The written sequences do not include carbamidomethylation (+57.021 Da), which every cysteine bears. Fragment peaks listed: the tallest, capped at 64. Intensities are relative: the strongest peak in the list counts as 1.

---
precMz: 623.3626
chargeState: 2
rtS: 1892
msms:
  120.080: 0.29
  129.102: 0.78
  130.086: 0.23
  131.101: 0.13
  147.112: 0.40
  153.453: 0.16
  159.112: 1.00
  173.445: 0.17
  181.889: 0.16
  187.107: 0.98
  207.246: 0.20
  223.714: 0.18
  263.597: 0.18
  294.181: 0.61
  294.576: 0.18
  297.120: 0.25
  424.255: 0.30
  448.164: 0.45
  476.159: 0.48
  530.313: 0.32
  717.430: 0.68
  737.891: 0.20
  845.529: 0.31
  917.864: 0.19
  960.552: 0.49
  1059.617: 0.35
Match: SVVDKPNLVFK
Confidence in the match: 99%
Chemical formula: C58H96N14O16
Monoisotopic mass: 1244.7129 Da
Backbone bonds with an ion: 6 of 10
Organism: Flavobacterium johnsoniae
Measured neutral mass: 1244.711 Da
Fragment matches:
* 147.112 = y1
* 294.181 = y2
* 717.430 = y6
* 845.529 = y7
* 960.552 = y8
* 1059.617 = y9
* 530.313 = y9++
* 187.107 = b2
* 129.102 = y1-H2O
* 130.086 = y1-NH3
* 159.112 = a2
* 424.255 = int. PNLV
* 120.080 = immonium F

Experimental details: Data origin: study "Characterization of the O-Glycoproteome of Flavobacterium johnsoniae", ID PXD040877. Sample organism: Flavobacterium johnsoniae UW101. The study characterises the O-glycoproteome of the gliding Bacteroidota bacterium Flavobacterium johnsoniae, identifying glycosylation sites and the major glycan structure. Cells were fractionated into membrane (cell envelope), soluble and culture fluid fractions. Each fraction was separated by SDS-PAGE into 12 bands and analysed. The sample: strain: UW101; extract: SDS-PAGE gel bands, trypsin digest. Cleavage enzyme: trypsin. Measured on Orbitrap Fusion Lumos.